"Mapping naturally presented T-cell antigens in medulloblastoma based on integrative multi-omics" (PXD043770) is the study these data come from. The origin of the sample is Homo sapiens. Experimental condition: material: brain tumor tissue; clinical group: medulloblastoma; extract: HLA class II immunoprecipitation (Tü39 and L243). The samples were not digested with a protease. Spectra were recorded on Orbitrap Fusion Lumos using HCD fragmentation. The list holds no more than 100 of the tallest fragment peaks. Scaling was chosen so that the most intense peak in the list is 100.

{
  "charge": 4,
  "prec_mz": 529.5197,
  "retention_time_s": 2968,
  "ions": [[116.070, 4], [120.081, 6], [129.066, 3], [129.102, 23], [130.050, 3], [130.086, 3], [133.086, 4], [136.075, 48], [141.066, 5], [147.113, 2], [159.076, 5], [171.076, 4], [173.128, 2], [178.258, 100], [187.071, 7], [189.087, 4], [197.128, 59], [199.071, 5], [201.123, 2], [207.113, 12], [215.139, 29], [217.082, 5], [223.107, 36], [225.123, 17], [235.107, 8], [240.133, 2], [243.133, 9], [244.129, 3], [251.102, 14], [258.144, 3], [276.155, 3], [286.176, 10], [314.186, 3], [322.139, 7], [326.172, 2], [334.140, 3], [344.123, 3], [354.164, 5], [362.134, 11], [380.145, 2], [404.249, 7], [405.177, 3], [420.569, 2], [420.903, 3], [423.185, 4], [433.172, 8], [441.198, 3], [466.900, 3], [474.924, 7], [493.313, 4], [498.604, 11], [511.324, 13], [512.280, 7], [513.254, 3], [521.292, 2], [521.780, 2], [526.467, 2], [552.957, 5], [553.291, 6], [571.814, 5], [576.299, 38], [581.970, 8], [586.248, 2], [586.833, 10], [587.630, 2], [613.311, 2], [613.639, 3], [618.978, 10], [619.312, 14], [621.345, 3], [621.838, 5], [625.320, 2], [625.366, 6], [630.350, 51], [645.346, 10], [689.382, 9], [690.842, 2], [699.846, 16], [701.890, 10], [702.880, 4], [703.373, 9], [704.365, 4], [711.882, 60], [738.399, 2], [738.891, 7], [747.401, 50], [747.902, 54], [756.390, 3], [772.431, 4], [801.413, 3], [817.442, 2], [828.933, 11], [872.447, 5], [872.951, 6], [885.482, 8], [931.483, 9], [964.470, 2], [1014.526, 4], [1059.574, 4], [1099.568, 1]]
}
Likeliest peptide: ELESYAYSLKNQIGDKEK - confident
Modifications: none
Molecular formula: C93H147N23O33
Monoisotopic mass: 2114.0532 Da
Share of listed intensity explained: 63%
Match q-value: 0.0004
From protein: Endoplasmic reticulum chaperone BiP (HSPA5, P11021)
Organism: Homo sapiens
Neutral mass: 2114.050 Da
Order taken from the database: E1-L2, G14-D15
Annotated peaks:
* 147.113 = y1
* 276.155 = y2
* 404.249 = y3
* 576.299 = y5
* 689.382 = y6
* 817.442 = y7
* 931.483 = y8
* 1059.574 = y9
* 586.833 = y10++
* 630.350 = y11++
* 420.569 = y11+++
* 711.882 = y12++
* 474.924 = y12+++
* 747.401 = y13++
* 498.604 = y13+++
* 828.933 = y14++
* 552.957 = y14+++
* 872.447 = y15++
* 581.970 = y15+++
* 243.133 = b2
* 129.102 = y1-H2O
* 130.086 = y1-NH3
* 258.144 = y2-H2O
* 521.292 = y9-H2O++
* 521.780 = y9-NH3++
* 621.345 = y11-H2O++
* 621.838 = y11-NH3++
* 702.880 = y12-H2O++
* 703.373 = y12-NH3++
* 738.399 = y13-H2O++
* 738.891 = y13-NH3++
* 225.123 = b2-H2O
* 354.164 = b3-H2O
* 441.198 = b4-H2O
* 215.139 = a2
* 173.128 = int SL-CO
* 189.087 = int ES-CO
* 199.071 = int ES-H2O
* 201.123 = int SL
* 207.113 = int YA-CO
* 217.082 = int ES
* 223.107 = int SY-CO
* 235.107 = int YA
* 244.129 = int DK
* 251.102 = int SY
* 322.139 = int SYA
* 362.134 = int ESY-H2O
* 380.145 = int ESY
* 136.075 = immonium Y
* 420.903 = y11+++ iso1
* 553.291 = y14+++ iso1
* 747.902 = y13++ iso1
* 872.951 = y15++ iso1